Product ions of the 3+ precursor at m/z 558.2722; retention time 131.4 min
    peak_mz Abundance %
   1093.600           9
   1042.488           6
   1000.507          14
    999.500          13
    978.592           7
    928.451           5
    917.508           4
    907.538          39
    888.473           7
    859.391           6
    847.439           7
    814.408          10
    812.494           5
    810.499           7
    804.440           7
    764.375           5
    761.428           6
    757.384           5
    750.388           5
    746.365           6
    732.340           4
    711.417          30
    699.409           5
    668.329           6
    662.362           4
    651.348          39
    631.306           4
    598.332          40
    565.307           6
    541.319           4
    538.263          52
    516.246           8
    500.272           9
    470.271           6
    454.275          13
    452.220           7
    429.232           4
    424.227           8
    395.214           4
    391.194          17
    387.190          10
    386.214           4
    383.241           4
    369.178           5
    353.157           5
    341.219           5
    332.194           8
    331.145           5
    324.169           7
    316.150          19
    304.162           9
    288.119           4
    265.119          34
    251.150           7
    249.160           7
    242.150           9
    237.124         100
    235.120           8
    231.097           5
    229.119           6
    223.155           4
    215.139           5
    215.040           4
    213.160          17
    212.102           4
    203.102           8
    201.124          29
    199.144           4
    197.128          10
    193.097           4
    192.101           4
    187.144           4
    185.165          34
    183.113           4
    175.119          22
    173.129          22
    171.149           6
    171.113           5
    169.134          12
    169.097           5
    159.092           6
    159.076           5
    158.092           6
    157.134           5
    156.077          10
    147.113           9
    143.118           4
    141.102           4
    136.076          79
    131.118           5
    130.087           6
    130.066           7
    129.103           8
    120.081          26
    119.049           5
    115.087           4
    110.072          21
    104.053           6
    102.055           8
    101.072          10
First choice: IVADTMNNYLFSER
Assignment confidence: 99%
Alternatives: -
PTMs: none; Elemental formula: C73H113N19O24S; Calculated mass: 1671.7927 Da; Bond coverage: 10 of 13; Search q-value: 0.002; From protein: Nucleolar protein interacting with the FHA domain of MKI67 (NIFK, A0A8V0ZLX0); Taxon: Gallus gallus; Residues the ladder does not order: I1-V2, A3-T5
Ions assigned:
102.06: immonium E
104.05: immonium M
120.08: immonium F
136.08: immonium Y
158.09: y1-NH3
175.12: y1
185.17: a2
213.16: b2
288.12: ADT internal
304.16: y2
387.19: VADT internal
391.19: y3
500.27: b5
538.26: y4
631.31: b6
651.35: y5
814.41: y6
859.39: b8
928.45: y7
1042.49: y8

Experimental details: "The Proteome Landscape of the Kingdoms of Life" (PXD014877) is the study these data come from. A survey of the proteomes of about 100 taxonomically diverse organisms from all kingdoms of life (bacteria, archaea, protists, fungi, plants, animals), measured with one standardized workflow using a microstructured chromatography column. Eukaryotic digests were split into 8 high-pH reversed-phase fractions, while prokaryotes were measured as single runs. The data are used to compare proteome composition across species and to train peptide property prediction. The sample: organism: Gallus gallus; fraction: high-pH fraction 7. Proteins were digested with trypsin. Mass spectrometer Q Exactive, fragmentation HCD.